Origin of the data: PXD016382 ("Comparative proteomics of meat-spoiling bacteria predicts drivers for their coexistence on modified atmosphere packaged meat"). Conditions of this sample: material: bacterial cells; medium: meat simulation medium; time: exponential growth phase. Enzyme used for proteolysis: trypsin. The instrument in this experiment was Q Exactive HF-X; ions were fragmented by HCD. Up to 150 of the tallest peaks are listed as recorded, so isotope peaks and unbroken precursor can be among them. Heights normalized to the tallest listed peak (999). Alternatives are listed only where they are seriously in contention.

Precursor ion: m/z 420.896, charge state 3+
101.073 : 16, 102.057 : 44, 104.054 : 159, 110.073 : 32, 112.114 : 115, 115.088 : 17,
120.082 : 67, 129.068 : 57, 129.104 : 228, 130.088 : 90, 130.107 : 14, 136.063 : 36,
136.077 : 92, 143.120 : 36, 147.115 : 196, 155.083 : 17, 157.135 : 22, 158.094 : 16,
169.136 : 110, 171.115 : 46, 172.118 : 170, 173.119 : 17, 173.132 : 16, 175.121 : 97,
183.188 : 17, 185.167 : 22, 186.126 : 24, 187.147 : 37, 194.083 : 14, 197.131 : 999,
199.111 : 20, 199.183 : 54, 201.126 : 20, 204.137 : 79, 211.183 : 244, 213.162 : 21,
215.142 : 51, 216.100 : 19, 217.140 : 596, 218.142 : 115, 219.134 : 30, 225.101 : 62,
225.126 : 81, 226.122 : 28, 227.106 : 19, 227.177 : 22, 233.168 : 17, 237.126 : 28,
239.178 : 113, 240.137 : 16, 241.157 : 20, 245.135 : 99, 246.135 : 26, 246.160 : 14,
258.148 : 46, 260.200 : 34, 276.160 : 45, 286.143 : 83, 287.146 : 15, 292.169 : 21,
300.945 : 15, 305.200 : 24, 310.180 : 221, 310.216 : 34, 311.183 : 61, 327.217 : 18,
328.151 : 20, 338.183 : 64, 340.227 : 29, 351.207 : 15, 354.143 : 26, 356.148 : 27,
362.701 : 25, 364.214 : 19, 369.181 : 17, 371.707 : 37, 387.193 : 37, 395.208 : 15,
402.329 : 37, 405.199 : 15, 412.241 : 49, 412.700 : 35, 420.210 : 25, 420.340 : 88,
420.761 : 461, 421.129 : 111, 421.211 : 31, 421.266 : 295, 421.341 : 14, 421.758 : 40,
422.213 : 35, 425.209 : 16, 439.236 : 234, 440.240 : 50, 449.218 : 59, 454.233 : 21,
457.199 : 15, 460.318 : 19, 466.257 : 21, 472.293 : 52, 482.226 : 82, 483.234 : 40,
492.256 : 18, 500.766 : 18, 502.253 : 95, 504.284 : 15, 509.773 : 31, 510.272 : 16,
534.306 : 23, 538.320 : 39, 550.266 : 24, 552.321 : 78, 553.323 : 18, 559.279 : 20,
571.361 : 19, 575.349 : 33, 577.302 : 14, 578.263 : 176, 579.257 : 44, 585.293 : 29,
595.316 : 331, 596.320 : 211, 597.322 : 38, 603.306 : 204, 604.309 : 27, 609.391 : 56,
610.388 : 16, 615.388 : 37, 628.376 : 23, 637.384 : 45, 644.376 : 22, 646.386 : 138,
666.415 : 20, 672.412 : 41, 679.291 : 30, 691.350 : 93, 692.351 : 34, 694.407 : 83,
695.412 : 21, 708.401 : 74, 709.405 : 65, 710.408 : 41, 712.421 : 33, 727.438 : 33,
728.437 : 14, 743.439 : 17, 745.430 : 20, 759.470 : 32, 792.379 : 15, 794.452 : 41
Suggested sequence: EISHELLTYR [confident]
PTMs: none
Formula: C56H89N15O18
Calculated mass: 1259.6510 Da
Share of listed intensity explained: 14%
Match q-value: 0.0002
Order not fixed by the main ion series: E1-I2, E5-L6
Fragment matches:
ion	m/z
y1	175.121
y2	338.183
y3	439.236
y4	552.321
y6	794.452
y7++	466.257
y8++	509.773
y1-NH3	158.094
y4-H2O	534.306
y8-H2O++	500.766
b2-H2O	225.126
b4-H2O	449.218
b5-H2O	578.263
b6-H2O	691.350
a1	102.057
a2	215.142
imm. H	110.073
imm. Y	136.077
y3 iso1	440.240
y8++ iso1	510.272
y4 iso1	553.323
b6-H2O iso1	692.351